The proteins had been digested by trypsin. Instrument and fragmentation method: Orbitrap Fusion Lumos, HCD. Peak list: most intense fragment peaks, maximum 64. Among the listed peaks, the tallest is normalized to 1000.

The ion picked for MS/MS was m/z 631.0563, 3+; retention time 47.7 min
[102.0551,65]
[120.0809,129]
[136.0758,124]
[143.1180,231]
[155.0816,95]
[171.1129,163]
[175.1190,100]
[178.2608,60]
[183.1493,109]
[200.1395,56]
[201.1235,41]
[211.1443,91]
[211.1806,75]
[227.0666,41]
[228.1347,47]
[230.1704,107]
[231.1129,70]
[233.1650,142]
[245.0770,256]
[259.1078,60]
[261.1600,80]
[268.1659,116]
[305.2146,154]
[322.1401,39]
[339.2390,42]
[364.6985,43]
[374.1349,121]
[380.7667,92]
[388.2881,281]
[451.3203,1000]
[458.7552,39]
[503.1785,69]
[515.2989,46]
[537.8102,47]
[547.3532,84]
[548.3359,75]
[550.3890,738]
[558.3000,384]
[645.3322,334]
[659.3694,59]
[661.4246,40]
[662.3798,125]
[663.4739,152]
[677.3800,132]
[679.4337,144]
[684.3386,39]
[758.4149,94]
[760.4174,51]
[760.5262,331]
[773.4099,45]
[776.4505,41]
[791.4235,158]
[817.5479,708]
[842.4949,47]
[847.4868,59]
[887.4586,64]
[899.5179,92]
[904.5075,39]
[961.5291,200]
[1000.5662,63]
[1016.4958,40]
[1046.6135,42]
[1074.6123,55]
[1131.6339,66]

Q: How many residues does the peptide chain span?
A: It contains 12 residues.

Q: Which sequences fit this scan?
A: AVEDK(tmtpro)NIGPLVK(tmtpro)
Confidence in the match: 99%

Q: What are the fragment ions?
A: y1 451.3203, y2 550.3890, y3 663.4739, y4 760.5262, y4^2 380.7667, y5 817.5479, b2 171.1129, b5 847.4868, b6 961.5291, b7 1074.6123, b7^2 537.8102, b8 1131.6339, b10-18^2 662.3798, a2 143.1180, a7 1046.6135, GP internal 155.0816, PL-28 internal 183.1493, NI-28 internal 200.1395, PL internal 211.1443, ED-18 internal 227.0666, NI internal 228.1347, ED internal 245.0770, IGP internal 268.1659, K(tmtpro)N internal 547.3532, DK(tmtpro) internal 548.3359, EDK(tmtpro)-18 internal 659.3694, EDK(tmtpro) internal 677.3800, VEDK(tmtpro) internal 776.4505, EDK(tmtpro)N internal 791.4235, E immonium 102.0551, tag ion 305.2146

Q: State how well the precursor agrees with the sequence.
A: From the calculated m/z, 631.0551, an error of +1.9 ppm follows.